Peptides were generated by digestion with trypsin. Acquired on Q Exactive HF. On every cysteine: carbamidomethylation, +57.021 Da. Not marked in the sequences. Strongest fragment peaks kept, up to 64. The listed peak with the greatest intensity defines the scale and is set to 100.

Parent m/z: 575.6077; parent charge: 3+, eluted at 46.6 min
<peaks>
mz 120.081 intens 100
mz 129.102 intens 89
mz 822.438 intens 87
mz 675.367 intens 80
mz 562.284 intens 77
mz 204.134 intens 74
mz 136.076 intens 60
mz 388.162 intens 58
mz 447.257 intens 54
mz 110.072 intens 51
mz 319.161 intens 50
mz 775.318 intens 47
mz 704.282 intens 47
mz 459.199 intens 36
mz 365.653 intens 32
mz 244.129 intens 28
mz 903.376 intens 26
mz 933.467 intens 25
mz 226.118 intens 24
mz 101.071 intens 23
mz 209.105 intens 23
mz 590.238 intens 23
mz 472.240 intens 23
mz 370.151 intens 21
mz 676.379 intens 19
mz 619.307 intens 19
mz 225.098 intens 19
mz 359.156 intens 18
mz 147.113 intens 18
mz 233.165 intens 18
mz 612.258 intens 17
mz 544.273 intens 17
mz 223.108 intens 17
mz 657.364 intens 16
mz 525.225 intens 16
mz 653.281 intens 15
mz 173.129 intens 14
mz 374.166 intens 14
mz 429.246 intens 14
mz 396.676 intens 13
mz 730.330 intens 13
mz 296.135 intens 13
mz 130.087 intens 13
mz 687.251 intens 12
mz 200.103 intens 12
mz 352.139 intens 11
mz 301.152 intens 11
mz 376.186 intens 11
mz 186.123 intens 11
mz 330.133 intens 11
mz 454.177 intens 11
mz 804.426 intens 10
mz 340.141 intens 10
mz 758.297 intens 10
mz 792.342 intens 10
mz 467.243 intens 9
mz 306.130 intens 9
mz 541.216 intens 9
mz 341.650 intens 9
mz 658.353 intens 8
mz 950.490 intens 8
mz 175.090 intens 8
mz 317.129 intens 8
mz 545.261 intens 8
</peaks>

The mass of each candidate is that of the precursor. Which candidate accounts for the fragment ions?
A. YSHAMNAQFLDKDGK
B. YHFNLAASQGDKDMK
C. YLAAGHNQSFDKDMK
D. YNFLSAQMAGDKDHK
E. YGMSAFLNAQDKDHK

Best fit: A
Ion matches (b and y): 14 for A, 2 for B, 2 for C, 2 for D and 3 for E.

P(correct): 99%
Peak annotations: 120.081 (imm. F), 129.102 (y1-H2O), 822.438 (y7), 675.367 (y6), 562.284 (y5), 204.134 (y2), 136.076 (imm. Y), 388.162 (b3), 447.257 (y4), 110.072 (imm. H), 319.161 (y3), 775.318 (b7), 704.282 (b6), 459.199 (b4), 244.129 (int DK), 903.376 (b8), 933.467 (y8-NH3), 101.071 (imm. Q), 209.105 (int HA), 590.238 (b5), 472.240 (int LDKD), 370.151 (b3-H2O), 225.098 (int SH), 359.156 (int DKD), 147.113 (y1), 544.273 (y5-H2O), 223.108 (a2), 657.364 (y6-H2O), 429.246 (y4-H2O), 296.135 (int SHA), 130.087 (y1-NH3), 687.251 (b6-NH3), 200.103 (int AQ), 301.152 (y3-H2O), 376.186 (int FLD), 186.123 (y2-H2O), 804.426 (y7-H2O), 758.297 (b7-NH3), 950.490 (y8), 317.129 (int AMN), 545.261 (y5-NH3)